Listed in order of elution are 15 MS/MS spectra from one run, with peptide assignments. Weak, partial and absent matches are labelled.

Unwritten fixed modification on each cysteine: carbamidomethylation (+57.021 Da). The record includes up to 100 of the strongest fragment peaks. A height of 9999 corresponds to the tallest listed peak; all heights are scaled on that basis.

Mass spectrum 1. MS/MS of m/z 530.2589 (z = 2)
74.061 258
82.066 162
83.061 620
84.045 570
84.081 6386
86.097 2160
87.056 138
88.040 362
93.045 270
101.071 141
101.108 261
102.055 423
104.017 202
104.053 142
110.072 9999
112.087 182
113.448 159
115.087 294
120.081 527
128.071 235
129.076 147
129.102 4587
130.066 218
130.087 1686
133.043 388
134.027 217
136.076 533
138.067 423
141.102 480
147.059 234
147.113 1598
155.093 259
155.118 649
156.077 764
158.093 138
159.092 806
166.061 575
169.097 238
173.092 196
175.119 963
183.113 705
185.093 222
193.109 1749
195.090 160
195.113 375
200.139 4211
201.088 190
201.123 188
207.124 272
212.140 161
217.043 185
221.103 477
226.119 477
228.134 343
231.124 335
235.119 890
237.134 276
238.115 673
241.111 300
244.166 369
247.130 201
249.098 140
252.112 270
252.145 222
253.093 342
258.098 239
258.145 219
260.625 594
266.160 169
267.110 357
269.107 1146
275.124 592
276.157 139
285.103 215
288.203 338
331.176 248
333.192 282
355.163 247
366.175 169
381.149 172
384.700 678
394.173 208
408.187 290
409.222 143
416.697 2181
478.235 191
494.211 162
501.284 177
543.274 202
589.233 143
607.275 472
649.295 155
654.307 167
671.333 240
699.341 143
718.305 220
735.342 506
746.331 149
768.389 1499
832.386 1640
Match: NIPQEM[Oxidation]SPK
Confidence: moderate, 80%
Peaks accounted for:
imm K-NH3: 84.081
y1-H2O: 129.102
a2: 200.139
y7^2: 416.697
imm L/I: 86.097
y1-NH3: 130.087
y7: 832.386
y1: 147.113
y7-CH4SO: 768.389
y7-CH4SO^2: 384.700
imm E-H2O: 84.045
y5: 607.275
imm E: 102.055
y2: 244.166
b2: 228.134
y7-NH3^2: 408.187
imm K: 101.108
int. PQE: 355.163
y6-CH4SO: 671.333
y6-NH3: 718.305
y5-CH4SO: 543.274
y4: 478.235
int. PQEM[Oxidation]S: 589.233
imm M: 104.053
imm Q: 101.071
a1: 87.056

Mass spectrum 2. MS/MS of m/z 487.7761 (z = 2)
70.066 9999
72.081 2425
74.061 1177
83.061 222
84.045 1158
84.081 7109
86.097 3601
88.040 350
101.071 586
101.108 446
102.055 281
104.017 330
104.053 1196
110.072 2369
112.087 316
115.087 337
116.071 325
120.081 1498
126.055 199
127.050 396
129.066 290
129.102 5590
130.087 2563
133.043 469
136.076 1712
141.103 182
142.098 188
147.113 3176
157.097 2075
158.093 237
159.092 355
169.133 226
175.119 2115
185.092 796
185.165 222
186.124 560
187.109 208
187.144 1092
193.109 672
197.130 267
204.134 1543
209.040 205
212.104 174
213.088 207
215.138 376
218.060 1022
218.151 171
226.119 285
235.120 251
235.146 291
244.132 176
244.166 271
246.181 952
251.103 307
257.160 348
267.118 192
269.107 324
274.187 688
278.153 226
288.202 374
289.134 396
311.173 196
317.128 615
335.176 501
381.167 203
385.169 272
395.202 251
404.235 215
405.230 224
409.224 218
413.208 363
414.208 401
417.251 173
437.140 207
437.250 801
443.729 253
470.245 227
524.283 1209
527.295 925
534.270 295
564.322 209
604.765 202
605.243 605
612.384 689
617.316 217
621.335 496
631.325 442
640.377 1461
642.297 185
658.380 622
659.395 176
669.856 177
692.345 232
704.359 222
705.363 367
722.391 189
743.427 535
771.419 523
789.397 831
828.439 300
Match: GRAELLMGK
Confidence: moderate, 70%
Peaks accounted for:
imm K-NH3: 84.081
y1-H2O: 129.102
imm L/I: 86.097
y1: 147.113
y1-NH3: 130.087
y2: 204.134
b6: 640.377
imm M: 104.053
imm E-H2O: 84.045
b5: 527.295
a6: 612.384
y2-H2O: 186.124
a7: 743.427
b7: 771.419
y3: 335.176
imm K: 101.108
b4: 414.208
imm R-NH3: 112.087
b8: 828.439
imm E: 102.055
y2-NH3: 187.109

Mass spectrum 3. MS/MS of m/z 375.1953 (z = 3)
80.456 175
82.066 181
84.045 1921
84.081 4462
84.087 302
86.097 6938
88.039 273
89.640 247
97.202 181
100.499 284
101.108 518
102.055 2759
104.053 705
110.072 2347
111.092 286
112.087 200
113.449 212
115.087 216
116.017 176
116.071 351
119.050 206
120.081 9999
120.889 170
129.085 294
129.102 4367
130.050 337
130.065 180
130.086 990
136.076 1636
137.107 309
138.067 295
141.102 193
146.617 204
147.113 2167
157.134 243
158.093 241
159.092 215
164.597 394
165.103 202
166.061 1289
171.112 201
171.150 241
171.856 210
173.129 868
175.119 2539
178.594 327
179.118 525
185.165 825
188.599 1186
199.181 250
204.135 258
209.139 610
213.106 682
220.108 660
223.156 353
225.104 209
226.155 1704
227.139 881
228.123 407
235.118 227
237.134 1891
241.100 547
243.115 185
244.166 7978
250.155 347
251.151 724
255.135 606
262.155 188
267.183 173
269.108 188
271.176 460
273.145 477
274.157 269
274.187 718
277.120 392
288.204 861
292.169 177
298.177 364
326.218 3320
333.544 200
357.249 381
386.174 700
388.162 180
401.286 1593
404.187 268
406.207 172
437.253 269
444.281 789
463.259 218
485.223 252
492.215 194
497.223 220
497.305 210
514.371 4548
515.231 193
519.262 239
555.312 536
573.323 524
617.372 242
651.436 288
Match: no peptide assigned

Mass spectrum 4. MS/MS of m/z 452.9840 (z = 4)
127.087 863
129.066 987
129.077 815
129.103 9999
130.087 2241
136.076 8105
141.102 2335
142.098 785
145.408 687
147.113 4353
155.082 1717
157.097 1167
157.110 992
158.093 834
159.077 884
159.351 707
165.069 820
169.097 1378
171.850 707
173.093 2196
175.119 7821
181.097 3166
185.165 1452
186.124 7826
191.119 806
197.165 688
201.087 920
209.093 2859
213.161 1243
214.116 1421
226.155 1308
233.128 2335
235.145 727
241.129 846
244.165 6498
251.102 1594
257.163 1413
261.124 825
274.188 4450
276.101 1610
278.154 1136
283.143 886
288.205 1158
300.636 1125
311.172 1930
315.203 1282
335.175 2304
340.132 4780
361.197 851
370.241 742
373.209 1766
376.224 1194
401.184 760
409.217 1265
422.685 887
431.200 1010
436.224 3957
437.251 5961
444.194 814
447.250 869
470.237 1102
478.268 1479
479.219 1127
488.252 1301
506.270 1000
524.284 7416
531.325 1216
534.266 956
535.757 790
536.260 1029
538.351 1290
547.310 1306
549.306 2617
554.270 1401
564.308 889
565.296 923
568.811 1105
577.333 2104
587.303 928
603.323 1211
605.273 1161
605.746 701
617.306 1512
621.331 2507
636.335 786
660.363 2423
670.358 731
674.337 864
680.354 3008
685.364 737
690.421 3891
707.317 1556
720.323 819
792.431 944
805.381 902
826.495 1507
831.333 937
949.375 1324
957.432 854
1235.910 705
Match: unassigned

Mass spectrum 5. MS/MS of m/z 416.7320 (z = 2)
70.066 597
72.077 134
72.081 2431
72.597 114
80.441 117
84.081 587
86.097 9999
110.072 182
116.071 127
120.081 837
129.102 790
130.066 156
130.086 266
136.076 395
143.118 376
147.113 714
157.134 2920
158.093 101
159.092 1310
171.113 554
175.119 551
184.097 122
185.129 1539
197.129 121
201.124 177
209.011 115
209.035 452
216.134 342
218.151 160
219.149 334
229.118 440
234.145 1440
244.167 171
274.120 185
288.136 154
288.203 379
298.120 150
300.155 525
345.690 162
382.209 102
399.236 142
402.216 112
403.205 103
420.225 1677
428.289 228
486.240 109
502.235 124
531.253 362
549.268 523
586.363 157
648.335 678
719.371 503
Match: LAVEWSK
Confidence: very strong, 98%
Peaks accounted for:
imm L/I: 86.097
a2: 157.134
imm V: 72.081
y3: 420.225
b2: 185.129
y2: 234.145
imm W: 159.092
y1-H2O: 129.102
y1: 147.113
y5: 648.335
imm K-NH3: 84.081
int. AV: 171.113
int. AVE: 300.155
y4: 549.268
y6: 719.371
int. VE: 229.118
int. AV-CO: 143.118
y4-H2O: 531.253
y2-H2O: 216.134
y1-NH3: 130.086
int. WS: 274.120
int. VE-CO: 201.124
y3-H2O: 402.216

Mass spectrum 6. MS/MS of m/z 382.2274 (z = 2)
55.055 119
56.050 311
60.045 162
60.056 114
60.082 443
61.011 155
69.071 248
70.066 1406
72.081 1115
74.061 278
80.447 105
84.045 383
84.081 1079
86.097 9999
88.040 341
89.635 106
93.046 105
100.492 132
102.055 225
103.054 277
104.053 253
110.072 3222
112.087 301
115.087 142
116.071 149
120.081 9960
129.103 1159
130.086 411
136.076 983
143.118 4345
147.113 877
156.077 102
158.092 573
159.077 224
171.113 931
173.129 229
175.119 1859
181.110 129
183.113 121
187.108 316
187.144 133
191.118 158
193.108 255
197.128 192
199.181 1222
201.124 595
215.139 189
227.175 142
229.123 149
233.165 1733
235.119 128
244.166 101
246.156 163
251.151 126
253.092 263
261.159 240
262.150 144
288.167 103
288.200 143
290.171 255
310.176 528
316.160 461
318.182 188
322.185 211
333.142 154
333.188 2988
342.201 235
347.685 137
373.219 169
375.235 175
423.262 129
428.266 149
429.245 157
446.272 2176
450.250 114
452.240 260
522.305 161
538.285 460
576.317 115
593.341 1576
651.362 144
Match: GLFISAR
Confidence: moderate, 80%
Peaks accounted for:
imm L/I: 86.097
imm F: 120.081
a2: 143.118
y3: 333.188
y4: 446.272
y1: 175.119
int. LF-CO: 233.165
y5: 593.341
b2: 171.113
int. IS: 201.124
y1-NH3: 158.092
y3-NH3: 316.160
imm R-NH3: 112.087
int. LF: 261.159
int. IS-CO: 173.129
int. SA: 159.077
b3: 318.182
parent-H2O^2: 373.219
y2: 246.156
imm S: 60.045
y4-NH3: 429.245
y4-H2O: 428.266
int. IS-H2O: 183.113
y5-NH3: 576.317
y5-H2O^2: 288.167

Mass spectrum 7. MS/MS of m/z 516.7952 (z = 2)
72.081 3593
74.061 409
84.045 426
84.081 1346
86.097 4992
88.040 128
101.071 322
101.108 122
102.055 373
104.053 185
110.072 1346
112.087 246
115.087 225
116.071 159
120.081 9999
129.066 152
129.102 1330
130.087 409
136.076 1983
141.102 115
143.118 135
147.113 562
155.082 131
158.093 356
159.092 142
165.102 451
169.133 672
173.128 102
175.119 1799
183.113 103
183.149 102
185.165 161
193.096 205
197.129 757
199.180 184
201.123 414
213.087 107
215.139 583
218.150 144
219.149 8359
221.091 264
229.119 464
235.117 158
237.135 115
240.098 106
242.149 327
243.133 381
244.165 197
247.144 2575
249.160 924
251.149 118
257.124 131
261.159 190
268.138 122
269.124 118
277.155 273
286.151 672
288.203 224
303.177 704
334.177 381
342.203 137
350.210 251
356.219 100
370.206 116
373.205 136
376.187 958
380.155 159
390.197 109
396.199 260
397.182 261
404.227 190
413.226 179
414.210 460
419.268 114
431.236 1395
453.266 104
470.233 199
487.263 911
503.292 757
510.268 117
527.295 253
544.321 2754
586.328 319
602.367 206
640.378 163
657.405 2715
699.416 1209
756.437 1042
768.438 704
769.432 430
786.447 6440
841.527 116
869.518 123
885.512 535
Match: FVEILQQR
Confidence: very strong, 98%
Peaks accounted for:
imm F: 120.081
a2: 219.149
y6: 786.447
imm L/I: 86.097
imm V: 72.081
y4: 544.321
y5: 657.405
b2: 247.144
y1: 175.119
y3: 431.236
b3: 376.187
y2: 303.177
y6-H2O: 768.438
y2-NH3: 286.151
int. EI-CO: 215.139
y7: 885.512
int. VE: 229.119
y3-NH3: 414.210
imm E-H2O: 84.045
int. VE-CO: 201.123
int. EI: 243.133
imm E: 102.055
y1-NH3: 158.093
int. LQ: 242.149
imm Q: 101.071
y4-NH3: 527.295
imm R-NH3: 112.087
y3-H2O: 413.226
y5-NH3: 640.378
int. VEI: 342.203
int. QQ: 257.124
int. LQQ: 370.206
int. EIL: 356.219

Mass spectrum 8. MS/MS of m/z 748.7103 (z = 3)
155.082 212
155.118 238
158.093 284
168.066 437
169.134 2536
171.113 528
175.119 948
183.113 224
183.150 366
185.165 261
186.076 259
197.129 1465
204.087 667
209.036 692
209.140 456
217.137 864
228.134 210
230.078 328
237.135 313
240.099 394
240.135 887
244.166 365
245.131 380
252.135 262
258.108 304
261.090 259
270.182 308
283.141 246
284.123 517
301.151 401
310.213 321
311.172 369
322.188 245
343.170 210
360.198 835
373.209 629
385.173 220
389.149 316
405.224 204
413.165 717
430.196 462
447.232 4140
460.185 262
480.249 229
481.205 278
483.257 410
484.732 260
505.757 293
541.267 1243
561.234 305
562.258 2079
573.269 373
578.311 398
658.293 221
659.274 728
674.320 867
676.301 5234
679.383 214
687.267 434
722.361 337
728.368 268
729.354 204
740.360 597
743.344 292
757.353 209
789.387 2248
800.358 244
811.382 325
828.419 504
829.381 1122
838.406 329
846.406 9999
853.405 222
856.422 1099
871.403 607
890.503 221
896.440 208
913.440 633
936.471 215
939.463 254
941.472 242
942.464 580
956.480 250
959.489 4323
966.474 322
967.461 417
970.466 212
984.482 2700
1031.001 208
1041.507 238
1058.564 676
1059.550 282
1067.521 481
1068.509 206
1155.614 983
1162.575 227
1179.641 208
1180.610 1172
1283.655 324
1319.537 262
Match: unidentified

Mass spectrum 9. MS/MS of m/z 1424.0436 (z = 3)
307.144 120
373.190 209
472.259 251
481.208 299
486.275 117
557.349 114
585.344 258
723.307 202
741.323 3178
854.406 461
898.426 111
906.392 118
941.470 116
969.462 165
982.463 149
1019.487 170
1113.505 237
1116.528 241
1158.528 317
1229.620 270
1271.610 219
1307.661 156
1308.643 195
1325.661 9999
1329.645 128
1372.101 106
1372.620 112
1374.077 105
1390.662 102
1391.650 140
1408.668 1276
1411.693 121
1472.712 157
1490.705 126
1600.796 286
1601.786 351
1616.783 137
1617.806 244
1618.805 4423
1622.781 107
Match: no confident match

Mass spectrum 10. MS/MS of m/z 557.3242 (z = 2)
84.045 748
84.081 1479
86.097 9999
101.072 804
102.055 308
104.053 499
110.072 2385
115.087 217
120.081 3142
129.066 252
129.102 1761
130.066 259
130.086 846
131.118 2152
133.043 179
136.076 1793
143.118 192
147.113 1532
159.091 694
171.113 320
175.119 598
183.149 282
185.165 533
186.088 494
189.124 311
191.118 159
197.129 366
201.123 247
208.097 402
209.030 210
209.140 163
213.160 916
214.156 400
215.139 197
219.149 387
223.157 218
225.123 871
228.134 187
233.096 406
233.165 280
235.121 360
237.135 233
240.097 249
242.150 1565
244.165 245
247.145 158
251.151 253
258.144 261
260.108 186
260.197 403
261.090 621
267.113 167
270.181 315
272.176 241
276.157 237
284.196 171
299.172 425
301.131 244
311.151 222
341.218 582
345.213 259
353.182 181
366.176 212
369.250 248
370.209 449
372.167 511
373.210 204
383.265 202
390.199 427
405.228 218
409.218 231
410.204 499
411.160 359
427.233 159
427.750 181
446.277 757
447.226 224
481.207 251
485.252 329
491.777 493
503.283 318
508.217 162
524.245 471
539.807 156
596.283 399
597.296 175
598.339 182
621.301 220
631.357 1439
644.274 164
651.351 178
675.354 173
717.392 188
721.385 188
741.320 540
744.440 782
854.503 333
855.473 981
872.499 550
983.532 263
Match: LQQIGQWLK
Confidence: strong, 95%
Peaks accounted for:
imm L/I: 86.097
y1-H2O: 129.102
b2: 242.150
y1: 147.113
imm K-NH3: 84.081
y5: 631.357
y7-NH3: 855.473
b2-NH3: 225.123
y1-NH3: 130.086
imm Q: 101.072
y6: 744.440
y3: 446.277
imm Q-NH3: 84.045
imm W: 159.091
y7: 872.499
int. GQW: 372.167
b3: 370.209
int. QIG: 299.172
y2: 260.197
a2: 214.156
int. IGQW: 485.252
y8-NH3: 983.532
b3-NH3: 353.182
b6-NH3: 651.351
int. QQIG: 427.233

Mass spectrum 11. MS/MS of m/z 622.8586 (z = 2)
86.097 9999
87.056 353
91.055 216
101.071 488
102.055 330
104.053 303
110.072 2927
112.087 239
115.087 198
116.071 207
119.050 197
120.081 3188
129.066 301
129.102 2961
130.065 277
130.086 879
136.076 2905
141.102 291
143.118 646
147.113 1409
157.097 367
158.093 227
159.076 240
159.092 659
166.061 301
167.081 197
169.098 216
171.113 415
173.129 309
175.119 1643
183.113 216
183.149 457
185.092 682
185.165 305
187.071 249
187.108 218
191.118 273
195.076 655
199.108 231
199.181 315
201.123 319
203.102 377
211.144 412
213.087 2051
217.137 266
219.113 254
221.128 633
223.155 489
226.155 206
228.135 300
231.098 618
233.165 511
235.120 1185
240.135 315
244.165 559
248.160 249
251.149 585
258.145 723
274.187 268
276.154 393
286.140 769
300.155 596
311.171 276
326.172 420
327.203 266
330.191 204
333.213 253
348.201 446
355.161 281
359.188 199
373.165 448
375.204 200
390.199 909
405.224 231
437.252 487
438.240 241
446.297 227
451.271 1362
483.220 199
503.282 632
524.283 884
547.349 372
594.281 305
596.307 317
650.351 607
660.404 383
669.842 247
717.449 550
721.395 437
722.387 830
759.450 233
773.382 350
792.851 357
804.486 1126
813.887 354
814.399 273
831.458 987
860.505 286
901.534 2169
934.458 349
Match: ETLPSGLTLSVK
Confidence: very strong, 98%
Peaks accounted for:
imm L/I: 86.097
y1-H2O: 129.102
y9: 901.534
b2-H2O: 213.087
y1: 147.113
y9^2: 451.271
y8: 804.486
y1-NH3: 130.086
int. SGL: 258.145
b2: 231.098
y7: 717.449
b3-H2O: 326.172
a2: 203.102
y5: 547.349
a1: 102.055
int. SGL-H2O: 240.135
y3: 333.213
y4: 446.297

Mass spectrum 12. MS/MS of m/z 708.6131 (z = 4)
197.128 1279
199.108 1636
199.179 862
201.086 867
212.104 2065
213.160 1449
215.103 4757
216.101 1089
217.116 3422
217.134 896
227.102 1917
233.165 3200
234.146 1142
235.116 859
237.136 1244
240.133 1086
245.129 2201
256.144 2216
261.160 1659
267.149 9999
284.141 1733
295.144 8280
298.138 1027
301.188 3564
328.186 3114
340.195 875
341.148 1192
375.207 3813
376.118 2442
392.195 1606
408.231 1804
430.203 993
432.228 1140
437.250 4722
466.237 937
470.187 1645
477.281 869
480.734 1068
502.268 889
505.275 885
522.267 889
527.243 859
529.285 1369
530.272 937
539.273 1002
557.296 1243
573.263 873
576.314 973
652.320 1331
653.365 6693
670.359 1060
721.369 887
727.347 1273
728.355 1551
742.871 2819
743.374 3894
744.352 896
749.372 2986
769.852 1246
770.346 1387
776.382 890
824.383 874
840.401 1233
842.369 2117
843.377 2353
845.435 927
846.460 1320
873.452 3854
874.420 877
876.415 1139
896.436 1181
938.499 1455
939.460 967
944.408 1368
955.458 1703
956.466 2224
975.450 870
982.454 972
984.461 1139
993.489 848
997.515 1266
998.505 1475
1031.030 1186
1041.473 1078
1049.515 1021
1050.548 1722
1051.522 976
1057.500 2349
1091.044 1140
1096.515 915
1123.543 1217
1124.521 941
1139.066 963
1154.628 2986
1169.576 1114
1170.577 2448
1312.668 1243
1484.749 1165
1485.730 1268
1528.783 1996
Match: FFIFPWSLQHPNYPFEKPPNKPT
Confidence: strong, 90%
Peaks accounted for:
a2: 267.149
b2: 295.144
y6: 653.365
int. KPPN: 437.250
y2: 217.116
y3-NH3: 328.186
b12-NH3^2: 749.372
y10: 1154.628
y13: 1528.783
b3: 408.231
y7^3: 261.160
y2-H2O: 199.108
y9^2: 529.285
y17^2: 997.515
y19^2: 1139.066
int. PFEK: 502.268

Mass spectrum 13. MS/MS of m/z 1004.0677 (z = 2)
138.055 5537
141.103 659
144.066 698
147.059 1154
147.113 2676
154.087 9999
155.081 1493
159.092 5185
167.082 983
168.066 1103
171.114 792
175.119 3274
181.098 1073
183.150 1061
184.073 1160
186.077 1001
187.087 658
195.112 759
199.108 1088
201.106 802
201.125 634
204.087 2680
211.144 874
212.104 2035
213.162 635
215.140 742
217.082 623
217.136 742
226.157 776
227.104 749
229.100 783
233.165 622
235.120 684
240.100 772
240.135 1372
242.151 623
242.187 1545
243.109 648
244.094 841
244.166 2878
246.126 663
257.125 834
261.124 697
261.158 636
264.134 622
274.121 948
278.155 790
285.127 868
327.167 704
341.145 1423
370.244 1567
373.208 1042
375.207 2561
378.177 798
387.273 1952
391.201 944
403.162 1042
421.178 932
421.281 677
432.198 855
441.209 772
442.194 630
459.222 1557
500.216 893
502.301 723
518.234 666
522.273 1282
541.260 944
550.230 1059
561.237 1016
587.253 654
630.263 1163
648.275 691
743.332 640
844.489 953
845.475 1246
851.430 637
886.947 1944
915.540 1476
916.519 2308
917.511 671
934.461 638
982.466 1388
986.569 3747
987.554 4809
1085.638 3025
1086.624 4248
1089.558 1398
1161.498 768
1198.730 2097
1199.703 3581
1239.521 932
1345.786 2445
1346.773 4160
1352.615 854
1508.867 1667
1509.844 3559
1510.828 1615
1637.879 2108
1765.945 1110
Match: LKQQYFLVAATLQDIVR with an M+1 precursor
Confidence: strong, 90%
Peaks accounted for:
y9: 986.569
y1: 175.119
y10: 1085.638
y12: 1345.786
b16^2: 916.519
y11: 1198.730
y3: 387.273
y13: 1508.867
b3: 370.244
b2: 242.187
y8: 915.540
y7: 844.489
y4: 502.301

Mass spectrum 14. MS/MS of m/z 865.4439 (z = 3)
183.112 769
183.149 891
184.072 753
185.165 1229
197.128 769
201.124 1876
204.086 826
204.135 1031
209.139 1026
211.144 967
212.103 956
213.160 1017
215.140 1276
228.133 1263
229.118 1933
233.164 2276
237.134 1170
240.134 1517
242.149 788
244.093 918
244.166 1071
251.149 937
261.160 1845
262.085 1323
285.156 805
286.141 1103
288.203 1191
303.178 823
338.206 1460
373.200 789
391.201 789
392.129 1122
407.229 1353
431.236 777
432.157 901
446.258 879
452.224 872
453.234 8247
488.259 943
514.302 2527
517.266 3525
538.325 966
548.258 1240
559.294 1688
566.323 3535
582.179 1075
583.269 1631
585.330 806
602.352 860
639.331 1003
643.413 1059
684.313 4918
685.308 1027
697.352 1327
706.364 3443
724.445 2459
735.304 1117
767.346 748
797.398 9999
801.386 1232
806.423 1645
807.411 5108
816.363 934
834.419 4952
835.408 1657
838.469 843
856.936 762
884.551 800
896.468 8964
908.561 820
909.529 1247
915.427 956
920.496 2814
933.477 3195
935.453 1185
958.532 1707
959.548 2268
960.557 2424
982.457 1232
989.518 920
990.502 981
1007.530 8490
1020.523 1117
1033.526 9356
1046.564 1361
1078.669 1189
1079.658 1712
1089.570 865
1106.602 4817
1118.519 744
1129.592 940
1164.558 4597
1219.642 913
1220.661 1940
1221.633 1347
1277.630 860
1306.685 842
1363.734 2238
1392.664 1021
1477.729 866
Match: TCSTIGDVVGQLGSLVSLTFQQQR
Confidence: very strong, 99%
Peaks accounted for:
y8: 1007.530
y6: 807.411
y9: 1106.602
y5: 706.364
y7: 920.496
y12: 1363.734
y4: 559.294
b2: 262.085
b7: 735.304
int. IGD: 286.141
y8-NH3: 990.502
b9-H2O: 915.427
b8-H2O: 816.363
y8-H2O: 989.518
b4-H2O: 432.157
y9-NH3: 1089.570
y2: 303.178
int. VGQ: 285.156
y3: 431.236
b11: 1118.519

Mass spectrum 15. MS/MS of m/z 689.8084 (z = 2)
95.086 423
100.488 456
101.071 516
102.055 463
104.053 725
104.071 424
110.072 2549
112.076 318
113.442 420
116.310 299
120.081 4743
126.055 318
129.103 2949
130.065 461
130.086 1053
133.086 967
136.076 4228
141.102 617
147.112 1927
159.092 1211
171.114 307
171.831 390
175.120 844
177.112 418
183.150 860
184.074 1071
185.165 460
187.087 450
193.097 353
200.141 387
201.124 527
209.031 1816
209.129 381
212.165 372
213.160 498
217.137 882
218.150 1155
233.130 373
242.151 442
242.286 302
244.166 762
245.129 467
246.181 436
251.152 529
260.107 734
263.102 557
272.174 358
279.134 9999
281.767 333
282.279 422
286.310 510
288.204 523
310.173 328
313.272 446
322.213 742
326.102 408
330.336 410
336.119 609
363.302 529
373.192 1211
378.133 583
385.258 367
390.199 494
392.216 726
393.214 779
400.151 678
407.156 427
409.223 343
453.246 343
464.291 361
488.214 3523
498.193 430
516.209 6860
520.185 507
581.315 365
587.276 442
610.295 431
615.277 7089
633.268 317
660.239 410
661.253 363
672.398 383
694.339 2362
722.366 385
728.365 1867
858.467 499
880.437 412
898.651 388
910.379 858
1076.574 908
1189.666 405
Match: no peptide assigned

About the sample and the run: Sample species: Trichuris suis. Digestion of the proteins employed trypsin. Data were collected on Q Exactive.